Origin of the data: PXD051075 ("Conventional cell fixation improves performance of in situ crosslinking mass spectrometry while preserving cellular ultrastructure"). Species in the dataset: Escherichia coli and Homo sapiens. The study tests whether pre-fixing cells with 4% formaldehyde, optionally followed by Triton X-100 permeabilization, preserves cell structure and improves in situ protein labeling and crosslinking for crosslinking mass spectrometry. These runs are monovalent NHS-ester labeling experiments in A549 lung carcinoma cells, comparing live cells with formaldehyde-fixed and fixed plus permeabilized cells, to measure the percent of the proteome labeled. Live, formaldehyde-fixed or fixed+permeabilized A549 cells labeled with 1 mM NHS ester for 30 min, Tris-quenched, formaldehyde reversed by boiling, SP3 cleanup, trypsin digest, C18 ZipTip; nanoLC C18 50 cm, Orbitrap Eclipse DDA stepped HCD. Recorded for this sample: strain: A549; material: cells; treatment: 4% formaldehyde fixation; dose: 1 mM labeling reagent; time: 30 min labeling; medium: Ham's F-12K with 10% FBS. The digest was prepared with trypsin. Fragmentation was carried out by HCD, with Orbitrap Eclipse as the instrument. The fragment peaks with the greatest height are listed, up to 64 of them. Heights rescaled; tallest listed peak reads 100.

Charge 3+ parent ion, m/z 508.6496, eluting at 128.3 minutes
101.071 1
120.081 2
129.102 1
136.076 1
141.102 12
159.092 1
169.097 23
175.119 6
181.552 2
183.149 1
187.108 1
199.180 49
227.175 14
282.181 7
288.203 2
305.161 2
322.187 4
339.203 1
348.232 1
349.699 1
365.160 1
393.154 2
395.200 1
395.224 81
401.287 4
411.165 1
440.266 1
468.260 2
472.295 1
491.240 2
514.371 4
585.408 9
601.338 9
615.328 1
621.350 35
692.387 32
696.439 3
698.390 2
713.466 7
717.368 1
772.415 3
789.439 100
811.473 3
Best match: KLMVEPLQAILIR
Probability correct: 0.90
Mods: none; Formula: C70H126N18O17S; Monoisotopic mass: 1522.9269 Da; Intensity explained: 12%; From protein: Cullin-2 (CUL2, Q13617); Position in protein: 149-161; Measured neutral mass: 1522.927 Da; Order taken from the database: K1-V4
Peak identities: 101.071 = imm. Q, 175.119 = y1, 288.203 = y2, 349.699 = b6(2+), 401.287 = y3, 472.295 = b4, 514.371 = y4, 585.408 = y5, 601.338 = b5, 696.439 = y6-NH3, 698.390 = b6, 713.466 = y6, 811.473 = b7